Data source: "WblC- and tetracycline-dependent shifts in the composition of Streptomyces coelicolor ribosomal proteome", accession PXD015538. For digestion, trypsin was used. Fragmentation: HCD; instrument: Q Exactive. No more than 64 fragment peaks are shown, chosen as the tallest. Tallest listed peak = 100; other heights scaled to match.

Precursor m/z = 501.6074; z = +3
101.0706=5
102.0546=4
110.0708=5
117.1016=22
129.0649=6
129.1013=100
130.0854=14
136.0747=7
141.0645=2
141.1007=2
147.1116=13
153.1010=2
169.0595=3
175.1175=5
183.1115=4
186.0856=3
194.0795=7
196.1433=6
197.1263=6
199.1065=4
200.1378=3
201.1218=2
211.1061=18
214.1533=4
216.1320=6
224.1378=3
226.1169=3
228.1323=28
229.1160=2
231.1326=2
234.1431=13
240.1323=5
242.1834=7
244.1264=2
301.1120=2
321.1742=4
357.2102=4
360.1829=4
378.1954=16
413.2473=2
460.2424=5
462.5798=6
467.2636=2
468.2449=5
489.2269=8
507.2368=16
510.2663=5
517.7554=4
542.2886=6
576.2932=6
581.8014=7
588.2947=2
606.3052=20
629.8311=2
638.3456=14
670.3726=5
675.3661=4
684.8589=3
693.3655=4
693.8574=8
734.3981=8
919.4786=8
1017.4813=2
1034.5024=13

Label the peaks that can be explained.
- y1 +K, 147.1116
- y2 +S, 234.1431
- y3 +S, 321.1742
- y4 +G, 378.1954
- y5 +E, 507.2368
- y6 +V, 606.3052
- y7 +K, 734.3981
- y9 +GQ, 919.4786
- y9^2, 460.2424
- y10 +D, 1034.5024
- y10^2, 517.7554
- y11^2 +K, 581.8014
- y12^2 +L, 638.3456
- b2 +VQ, 228.1323
- y1-H2O, 129.1013
- y1-NH3, 130.0854
- y2-H2O, 216.1320
- y4-H2O, 360.1829
- y5-H2O, 489.2269
- y6-H2O, 588.2947
- y10-NH3, 1017.4813
- y12-NH3^2, 629.8311
- y13-H2O^2, 693.3655
- y13-NH3^2, 693.8574
- b2-NH3, 211.1061
- a2, 200.1378
- int(GQ), 186.0856
- int(VE-CO), 201.1218
- int(VE), 229.1160
- int(LK), 242.1834
- int(KD), 244.1264
- int(DGQ), 301.1120
- int(LKD), 357.2102
- int(GQKV), 413.2473
- immonium Q, 101.0706
- immonium E, 102.0546

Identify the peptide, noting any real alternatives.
{"VQLKDGQKVEGSSK": "99%"}

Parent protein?
ATP-dependent zinc metalloprotease FtsH (ftsH, Q9X8I4), residues 55 to 68.

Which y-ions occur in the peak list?
y1, y2, y3, y4, y5, y6, y7, y9, y10, y11 and y12.

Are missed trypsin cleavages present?
It contains 2, located after K4 and K8.